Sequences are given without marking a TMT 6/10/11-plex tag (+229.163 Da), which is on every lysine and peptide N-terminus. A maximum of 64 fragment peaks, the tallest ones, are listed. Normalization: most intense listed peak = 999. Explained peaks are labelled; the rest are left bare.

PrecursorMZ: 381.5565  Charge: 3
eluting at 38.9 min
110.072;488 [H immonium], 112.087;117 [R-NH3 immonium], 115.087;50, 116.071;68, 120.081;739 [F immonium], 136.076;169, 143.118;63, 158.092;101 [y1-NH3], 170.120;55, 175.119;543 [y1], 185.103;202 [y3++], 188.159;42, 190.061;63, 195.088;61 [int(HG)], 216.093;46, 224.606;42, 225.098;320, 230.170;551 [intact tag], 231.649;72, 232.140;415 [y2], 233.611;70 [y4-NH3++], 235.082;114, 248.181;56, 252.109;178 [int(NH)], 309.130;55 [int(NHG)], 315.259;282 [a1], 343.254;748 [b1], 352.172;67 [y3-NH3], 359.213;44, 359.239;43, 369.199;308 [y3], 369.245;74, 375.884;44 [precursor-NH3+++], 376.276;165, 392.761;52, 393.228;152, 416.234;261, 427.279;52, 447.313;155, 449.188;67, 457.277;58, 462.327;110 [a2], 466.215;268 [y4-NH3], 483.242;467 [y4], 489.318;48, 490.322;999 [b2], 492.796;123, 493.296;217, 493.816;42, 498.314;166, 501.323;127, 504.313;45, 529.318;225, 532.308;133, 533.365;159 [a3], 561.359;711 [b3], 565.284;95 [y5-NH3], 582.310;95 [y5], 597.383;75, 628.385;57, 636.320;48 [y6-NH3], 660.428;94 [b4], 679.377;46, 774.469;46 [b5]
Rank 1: IFAVNHGR (confidence 99%)
Molecular formula: C49[13C]4H84N15[15N]O12; Monoisotopic mass: 1141.6559 Da; Matched intensity: 69%; Bonds covered: 7 of 7; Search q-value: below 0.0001; Protein: Fibronectin (FN1, Q28377); Measured neutral mass: 1141.648 Da; Order not fixed by the main ion series: none

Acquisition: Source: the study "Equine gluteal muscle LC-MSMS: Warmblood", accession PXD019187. The sample analysed here came from Equus caballus. The digestion used trypsin. For these measurements the instrument was Q Exactive HF.